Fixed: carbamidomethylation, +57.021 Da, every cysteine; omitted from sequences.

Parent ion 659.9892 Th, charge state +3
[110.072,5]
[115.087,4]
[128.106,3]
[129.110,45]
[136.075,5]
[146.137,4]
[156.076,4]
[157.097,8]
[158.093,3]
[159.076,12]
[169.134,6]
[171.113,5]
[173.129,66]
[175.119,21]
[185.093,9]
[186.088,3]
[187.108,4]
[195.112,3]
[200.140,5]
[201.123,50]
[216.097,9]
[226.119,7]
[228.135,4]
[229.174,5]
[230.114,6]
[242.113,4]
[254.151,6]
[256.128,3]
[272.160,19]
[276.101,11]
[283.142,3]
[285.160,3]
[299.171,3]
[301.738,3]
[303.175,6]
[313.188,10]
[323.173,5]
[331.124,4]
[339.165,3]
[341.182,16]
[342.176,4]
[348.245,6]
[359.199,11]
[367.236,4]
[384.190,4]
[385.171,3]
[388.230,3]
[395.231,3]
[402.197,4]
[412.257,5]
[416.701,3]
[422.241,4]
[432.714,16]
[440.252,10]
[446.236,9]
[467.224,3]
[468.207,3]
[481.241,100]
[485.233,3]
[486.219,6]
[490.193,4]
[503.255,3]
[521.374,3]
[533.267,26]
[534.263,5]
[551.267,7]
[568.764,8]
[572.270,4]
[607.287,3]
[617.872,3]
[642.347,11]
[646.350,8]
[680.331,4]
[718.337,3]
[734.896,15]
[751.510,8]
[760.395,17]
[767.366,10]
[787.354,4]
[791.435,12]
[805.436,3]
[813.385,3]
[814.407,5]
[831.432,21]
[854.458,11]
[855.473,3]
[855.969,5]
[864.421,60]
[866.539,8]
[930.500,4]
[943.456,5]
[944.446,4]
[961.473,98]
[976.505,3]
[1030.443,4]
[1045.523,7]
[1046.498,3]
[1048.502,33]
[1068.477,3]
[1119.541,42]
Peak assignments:
m/z 158.093: y1-NH3
m/z 175.119: y1
m/z 216.097: b2
m/z 342.176: y3-NH3
m/z 384.190: b4-H2O
m/z 385.171: b4-NH3
m/z 402.197: b4
m/z 446.236: y4
m/z 485.233: b5-H2O
m/z 486.219: b5-NH3
m/z 533.267: y5
m/z 572.270: b6-H2O
m/z 646.350: y6
m/z 718.337: b7
m/z 760.395: y7
m/z 787.354: b8-H2O
m/z 814.407: y8-NH3
m/z 831.432: y8
m/z 930.500: y9
m/z 1030.443: b10-H2O
m/z 1045.523: y10
Candidates, best first:
1. QSSVTSQSQDVANLSSPSR | 99%
Mods: none | Intensity explained: 16% | Observed mass: 1976.946 Da | Residues the ladder does not order: Q1-S2, S3-V4, T5-Q7, S8-Q9, S16-S18

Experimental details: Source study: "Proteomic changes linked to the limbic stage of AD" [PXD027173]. Organism of origin: Homo sapiens. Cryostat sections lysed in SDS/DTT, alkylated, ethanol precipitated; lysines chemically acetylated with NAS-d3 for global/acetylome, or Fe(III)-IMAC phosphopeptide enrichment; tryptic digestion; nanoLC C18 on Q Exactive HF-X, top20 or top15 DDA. Recorded for this sample: material: brain tissue, entorhinal cortex; clinical group: Alzheimer's disease (Braak stage III-IV); extract: NAS-d3 chemical acetylation, unenriched peptides (global proteome and acetylome). Proteolysis was carried out with trypsin. How were the ions fragmented? By HCD.